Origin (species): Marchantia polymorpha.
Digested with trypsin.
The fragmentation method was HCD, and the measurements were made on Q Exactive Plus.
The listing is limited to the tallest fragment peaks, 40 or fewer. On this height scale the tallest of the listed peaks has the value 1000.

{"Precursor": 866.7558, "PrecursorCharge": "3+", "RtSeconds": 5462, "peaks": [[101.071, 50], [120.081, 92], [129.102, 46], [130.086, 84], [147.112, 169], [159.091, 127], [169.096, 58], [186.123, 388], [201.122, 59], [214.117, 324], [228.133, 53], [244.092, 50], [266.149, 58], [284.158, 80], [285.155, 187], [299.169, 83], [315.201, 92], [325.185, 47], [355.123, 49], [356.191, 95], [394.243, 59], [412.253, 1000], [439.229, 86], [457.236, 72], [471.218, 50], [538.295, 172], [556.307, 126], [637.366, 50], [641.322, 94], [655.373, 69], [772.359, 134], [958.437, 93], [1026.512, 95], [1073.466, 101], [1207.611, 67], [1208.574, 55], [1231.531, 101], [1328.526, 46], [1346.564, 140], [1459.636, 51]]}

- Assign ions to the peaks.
  y1 +K at 147.11 | y3 +PA at 315.20 | y4 +P at 412.25 | y6 +ND at 641.32 | y7 +M at 772.36 | y8 +W at 958.44 | y9 +D at 1073.47 | y11 +GT at 1231.53 | y12 +D at 1346.56 | y13 +L at 1459.64 | b2 +NV at 214.12 | b3 +A at 285.16 | b4 +A at 356.19 | b5 +T at 457.24 | b6 +V at 556.31 | b7 +V at 655.37 | b10 +QQD at 1026.51 | y1-H2O at 129.10 | y1-NH3 at 130.09 | y2-NH3 at 201.12 | y4-H2O at 394.24 | b5-H2O at 439.23 | b6-H2O at 538.30 | b7-H2O at 637.37 | a2 at 186.12 | internal-PA at 169.10 | internal-VQ at 228.13 | internal-QD at 244.09 | internal-PPA at 266.15 | internal-VQQD at 471.22 | Q immonium at 101.07 | W immonium at 159.09

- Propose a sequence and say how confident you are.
  NVAATVVQQDLLDGTDWMNDPPAK
Confidence: confident